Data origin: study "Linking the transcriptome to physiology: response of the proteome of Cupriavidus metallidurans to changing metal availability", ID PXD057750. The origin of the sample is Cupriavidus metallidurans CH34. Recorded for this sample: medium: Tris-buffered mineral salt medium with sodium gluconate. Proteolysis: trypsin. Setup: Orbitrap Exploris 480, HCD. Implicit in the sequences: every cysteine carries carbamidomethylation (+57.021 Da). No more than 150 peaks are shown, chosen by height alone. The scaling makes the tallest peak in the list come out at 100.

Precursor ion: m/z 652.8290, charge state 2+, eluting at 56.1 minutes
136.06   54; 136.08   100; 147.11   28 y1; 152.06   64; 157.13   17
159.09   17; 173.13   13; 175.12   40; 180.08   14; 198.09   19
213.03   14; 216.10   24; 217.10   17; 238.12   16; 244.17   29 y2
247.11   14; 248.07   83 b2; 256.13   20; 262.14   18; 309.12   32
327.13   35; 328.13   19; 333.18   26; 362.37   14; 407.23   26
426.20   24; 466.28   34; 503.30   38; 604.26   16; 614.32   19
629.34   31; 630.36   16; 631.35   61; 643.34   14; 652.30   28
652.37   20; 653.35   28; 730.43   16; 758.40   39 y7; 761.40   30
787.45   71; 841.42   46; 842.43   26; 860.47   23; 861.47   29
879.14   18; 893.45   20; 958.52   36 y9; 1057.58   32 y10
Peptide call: SCVSILEGNTPK
Confidence: likely, 70%